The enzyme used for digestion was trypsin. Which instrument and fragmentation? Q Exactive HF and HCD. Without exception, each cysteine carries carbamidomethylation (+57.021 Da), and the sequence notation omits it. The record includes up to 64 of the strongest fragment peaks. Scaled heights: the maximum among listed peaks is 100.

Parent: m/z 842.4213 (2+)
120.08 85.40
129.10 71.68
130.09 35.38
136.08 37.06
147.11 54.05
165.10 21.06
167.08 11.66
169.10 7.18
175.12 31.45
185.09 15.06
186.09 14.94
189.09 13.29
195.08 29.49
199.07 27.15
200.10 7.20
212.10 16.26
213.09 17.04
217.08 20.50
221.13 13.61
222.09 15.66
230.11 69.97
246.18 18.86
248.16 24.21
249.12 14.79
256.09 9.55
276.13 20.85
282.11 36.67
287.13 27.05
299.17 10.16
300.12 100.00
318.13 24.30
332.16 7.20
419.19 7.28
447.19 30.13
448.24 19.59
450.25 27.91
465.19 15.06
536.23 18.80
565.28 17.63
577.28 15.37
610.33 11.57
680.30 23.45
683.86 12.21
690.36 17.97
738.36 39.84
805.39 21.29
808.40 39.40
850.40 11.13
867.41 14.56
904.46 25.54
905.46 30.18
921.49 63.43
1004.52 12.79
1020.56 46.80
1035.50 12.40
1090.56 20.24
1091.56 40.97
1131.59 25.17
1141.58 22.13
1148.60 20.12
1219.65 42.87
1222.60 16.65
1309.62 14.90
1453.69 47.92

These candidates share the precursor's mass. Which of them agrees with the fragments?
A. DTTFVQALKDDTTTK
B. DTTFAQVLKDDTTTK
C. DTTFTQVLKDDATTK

Option B. Series b and y, matched ions: 14 for A, 17 for B and 8 for C.

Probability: 99%
Fragment annotation:
300.12 b3-H2O
120.08 imm(F)
129.10 y1-H2O
921.49 y8
147.11 y1
1020.56 y9
1219.65 y11
808.40 y7
130.09 y1-NH3
447.19 b4-H2O
450.25 y4
199.07 b2-H2O
904.46 y8-NH3
1131.59 y10-NH3
318.13 b3
248.16 y2
680.30 y6
217.08 b2
1148.60 y10
536.23 b5
565.28 y5
465.19 b4
249.12 internal TF
221.13 internal TF-CO
189.09 a2
1004.52 b9
683.86 y12^2+
610.33 y11^2+
299.17 internal AQV
200.10 internal AQ
Looks chimeric with: TQGSSMSVVDLESDVK, 2+, precursor 841.40. Ions: b2 230.11, y2 246.18, b3 287.13, y4 448.24, y5 577.28, y6 690.36, y7 805.39, y10 1090.56